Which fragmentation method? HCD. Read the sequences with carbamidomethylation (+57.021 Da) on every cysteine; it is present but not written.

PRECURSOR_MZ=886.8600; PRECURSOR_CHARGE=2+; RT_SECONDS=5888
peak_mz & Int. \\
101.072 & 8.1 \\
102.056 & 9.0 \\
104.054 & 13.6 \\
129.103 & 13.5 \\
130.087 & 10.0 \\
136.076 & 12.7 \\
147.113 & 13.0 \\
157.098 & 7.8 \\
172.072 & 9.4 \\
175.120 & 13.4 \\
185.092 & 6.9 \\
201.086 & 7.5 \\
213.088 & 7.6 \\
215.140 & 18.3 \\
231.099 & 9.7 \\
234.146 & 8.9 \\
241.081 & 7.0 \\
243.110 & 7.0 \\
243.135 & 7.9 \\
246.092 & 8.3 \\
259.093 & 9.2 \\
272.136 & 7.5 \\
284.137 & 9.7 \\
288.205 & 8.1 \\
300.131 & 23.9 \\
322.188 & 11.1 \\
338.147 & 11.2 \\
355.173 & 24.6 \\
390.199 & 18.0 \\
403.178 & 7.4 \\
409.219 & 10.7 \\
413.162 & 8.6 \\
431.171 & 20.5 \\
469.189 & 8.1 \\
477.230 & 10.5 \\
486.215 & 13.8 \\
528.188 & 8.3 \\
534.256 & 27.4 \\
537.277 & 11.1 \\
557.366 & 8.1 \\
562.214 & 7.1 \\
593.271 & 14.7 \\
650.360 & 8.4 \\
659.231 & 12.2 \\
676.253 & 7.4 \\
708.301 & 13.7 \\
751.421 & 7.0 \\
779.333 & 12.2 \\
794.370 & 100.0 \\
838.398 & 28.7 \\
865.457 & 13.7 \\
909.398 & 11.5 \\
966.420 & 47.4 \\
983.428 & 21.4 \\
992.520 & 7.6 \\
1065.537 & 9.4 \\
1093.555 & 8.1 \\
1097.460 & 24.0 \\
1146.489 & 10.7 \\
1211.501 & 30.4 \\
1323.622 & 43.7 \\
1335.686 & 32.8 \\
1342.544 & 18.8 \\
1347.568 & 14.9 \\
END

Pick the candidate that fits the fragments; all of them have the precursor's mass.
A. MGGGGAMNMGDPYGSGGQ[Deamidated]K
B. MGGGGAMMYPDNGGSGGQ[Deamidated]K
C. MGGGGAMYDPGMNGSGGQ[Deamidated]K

A - MGGGGAMNMGDPYGSGGQ[Deamidated]K.

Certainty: 0.99
Fragment matches: Imm-M 104.05 | y1-H2O 129.10 | y1-NH3 130.09 | Imm-Y 136.08 | y1 147.11 | int GGG 172.07 | int DP-CO 185.09 | int DP 213.09 | int GGGA 243.11 | b3 246.09 | y4 390.20 | a6 403.18 | b6-H2O 413.16 | b6 431.17 | y5 477.23 | y6 534.26 | b7 562.21 | b8-NH3 659.23 | b8 676.25 | y8 794.37 | y9 909.40 | y10 966.42 | y11 1097.46 | y12 1211.50 | y13 1342.54